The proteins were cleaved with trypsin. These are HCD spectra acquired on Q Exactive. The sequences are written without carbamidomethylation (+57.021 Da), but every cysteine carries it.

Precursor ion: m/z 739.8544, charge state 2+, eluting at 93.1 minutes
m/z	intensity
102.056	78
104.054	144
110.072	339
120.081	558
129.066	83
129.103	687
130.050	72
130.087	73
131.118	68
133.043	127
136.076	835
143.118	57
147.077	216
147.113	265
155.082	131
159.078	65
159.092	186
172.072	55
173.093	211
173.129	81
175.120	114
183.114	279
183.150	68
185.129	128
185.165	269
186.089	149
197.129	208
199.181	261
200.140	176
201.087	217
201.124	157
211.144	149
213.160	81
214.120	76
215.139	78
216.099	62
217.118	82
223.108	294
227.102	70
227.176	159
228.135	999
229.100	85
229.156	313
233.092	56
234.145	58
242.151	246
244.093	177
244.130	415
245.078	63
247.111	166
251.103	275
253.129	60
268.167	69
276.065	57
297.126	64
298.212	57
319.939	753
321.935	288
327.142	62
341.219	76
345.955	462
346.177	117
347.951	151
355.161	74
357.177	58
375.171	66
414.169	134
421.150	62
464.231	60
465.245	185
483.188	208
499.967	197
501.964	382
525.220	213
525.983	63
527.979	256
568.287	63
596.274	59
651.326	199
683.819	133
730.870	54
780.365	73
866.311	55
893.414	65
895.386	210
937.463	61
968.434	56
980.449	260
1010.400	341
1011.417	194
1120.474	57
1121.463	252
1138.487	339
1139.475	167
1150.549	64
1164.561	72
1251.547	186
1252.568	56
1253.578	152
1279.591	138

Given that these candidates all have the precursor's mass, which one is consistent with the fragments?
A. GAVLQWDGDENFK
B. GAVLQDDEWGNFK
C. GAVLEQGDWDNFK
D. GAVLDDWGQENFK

Best fit: B

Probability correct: 99%
Identified fragments: 147.11: y(1) +K, 465.25: y(4) +GNF, 651.33: y(5) +W, 780.37: y(6) +E, 895.39: y(7) +D, 1138.49: y(9) +QD, 1251.55: y(10) +L, 129.07: b(2) +GA, 228.14: b(3) +V, 341.22: b(4) +L, 129.10: y(1)-H2O, 130.09: y(1)-NH3, 1120.47: y(9)-H2O, 1121.46: y(9)-NH3, 200.14: a(3), 357.18: int(LQD), 102.06: imm. E, 120.08: imm. F, 159.09: imm. W